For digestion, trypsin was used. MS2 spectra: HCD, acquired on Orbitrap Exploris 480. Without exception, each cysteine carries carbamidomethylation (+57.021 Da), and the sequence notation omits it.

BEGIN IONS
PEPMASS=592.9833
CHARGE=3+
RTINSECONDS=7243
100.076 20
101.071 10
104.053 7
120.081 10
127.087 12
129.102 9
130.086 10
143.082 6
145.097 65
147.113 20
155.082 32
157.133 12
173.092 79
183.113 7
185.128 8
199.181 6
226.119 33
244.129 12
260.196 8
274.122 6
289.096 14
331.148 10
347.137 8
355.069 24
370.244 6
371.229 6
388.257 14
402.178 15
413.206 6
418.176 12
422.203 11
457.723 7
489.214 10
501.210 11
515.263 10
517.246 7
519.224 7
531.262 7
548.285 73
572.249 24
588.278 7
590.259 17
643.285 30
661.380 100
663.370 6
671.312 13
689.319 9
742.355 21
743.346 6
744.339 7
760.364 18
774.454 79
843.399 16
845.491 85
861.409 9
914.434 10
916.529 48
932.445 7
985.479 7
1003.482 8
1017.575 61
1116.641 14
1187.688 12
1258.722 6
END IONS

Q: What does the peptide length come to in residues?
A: Length: 18 residues.

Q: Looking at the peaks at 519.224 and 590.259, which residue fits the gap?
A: The difference is 71.035, which corresponds to alanine (A), residue mass 71.037.

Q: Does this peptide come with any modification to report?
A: No, nothing to report.

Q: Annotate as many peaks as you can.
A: 147.113 y1 +K; 260.196 y2 +L; 388.257 y3 +Q; 548.285 y4 +C; 774.454 y6 +IL; 845.491 y7 +A; 916.529 y8 +A; 1017.575 y9 +T; 1116.641 y10 +V; 1187.688 y11 +A; 1258.722 y12 +A; 173.092 b2 +AT; 244.129 b3 +A; 519.224 b6 +SGM; 590.259 b7 +A; 760.364 b9 +AV; 861.409 b10 +T; 932.445 b11 +A; 1003.482 b12 +A; 129.102 y1-H2O; 130.086 y1-NH3; 370.244 y3-H2O; 371.229 y3-NH3; 531.262 y4-NH3; 155.082 b2-H2O; 226.119 b3-H2O; 501.210 b6-H2O; 572.249 b7-H2O; 643.285 b8-H2O; 742.355 b9-H2O; 843.399 b10-H2O; 914.434 b11-H2O; 985.479 b12-H2O; 145.097 a2; 143.082 internal AA; 157.133 internal AI-CO; 185.128 internal AI; 274.122 internal LC; 289.096 internal CQ; 347.137 internal ASGM; 402.178 internal LCQ; 515.263 internal ILCQ; 101.071 imm(Q); 104.053 imm(M)

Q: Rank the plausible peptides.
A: ATASGMAAVTAAILCQLK (very high)

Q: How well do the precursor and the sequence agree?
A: The m/z calculates to 592.9831, so the error is +0.4 ppm.

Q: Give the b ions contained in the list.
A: b2, b3, b6, b7, b9, b10, b11 and b12.

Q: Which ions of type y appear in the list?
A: y1, y2, y3, y4, y6, y7, y8, y9, y10, y11 and y12.

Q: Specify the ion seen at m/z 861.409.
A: At m/z 861.409: b10, corresponding to the first 10 residues (ATASGMAAVT), charge 1+.